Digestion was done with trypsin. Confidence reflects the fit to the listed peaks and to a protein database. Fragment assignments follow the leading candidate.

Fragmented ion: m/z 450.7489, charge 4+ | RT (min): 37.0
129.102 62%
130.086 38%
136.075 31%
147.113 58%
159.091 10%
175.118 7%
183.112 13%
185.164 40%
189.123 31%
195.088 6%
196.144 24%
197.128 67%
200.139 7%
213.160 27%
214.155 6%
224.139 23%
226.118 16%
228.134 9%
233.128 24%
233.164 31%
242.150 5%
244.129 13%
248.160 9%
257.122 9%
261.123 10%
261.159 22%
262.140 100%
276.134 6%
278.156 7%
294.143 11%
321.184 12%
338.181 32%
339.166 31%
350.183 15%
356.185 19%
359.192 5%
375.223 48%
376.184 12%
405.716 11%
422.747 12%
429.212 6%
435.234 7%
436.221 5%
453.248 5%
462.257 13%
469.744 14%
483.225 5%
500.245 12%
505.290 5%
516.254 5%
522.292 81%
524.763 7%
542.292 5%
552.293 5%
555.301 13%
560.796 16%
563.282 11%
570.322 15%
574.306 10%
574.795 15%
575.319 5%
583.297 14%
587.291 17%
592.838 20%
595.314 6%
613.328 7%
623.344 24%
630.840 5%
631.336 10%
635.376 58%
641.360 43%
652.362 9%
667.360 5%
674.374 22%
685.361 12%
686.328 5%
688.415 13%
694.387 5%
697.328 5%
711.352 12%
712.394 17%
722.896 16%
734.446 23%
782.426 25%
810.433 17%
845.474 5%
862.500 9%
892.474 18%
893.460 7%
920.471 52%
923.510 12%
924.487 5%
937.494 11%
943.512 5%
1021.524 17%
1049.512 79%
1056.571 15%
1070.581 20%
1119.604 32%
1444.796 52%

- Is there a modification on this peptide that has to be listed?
  No modifications to list.

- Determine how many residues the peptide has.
  It contains 15 residues.

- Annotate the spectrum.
  129.10 is y1-H2O, 130.09 is y1-NH3, 136.08 is immonium Y, 147.11 is y1, 185.16 is internal-VL-CO, 195.09 is internal-GH, 200.14 is internal-LN-CO, 213.16 is internal-VL, 214.16 is a2, 224.14 is b2-H2O, 228.13 is internal-LN, 233.13 is internal-PY-CO, 233.16 is internal-LF-CO, 242.15 is b2, 244.13 is y2-H2O, 261.12 is internal-PY, 261.16 is internal-LF, 262.14 is y2, 338.18 is b3-H2O, 339.17 is b3-NH3, 356.19 is b9+++, 375.22 is y3, 376.18 is internal-FID, 422.75 is y7-H2O++, 435.23 is b4-H2O, 436.22 is b4-NH3, 453.25 is b4, 469.74 is b8++, 522.29 is y4, 524.76 is b9-H2O++, 574.31 is b10-H2O++, 574.80 is b10-NH3++, 583.30 is internal-PYKGH, 592.84 is y10++, 630.84 is b11-H2O++, 631.34 is b11-NH3++, 635.38 is y5, 674.37 is y11++, 711.35 is internal-PYKGHQ, 722.90 is y12++, 734.45 is y6, 845.47 is y7-NH3, 862.50 is y7, 920.47 is b8-H2O, 1049.51 is b9-NH3, 1444.80 is y12

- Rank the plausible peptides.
  QLNPYKGHQVLFIDK
Probability correct: 99%

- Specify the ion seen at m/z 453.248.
  The ion b4 gives the peak at m/z 453.248; it corresponds to the first 4 residues (QLNP), charge 1+.

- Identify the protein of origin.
  histidine kinase (SMACR_00616, A0A8S8ZHC5), residues 950 to 964.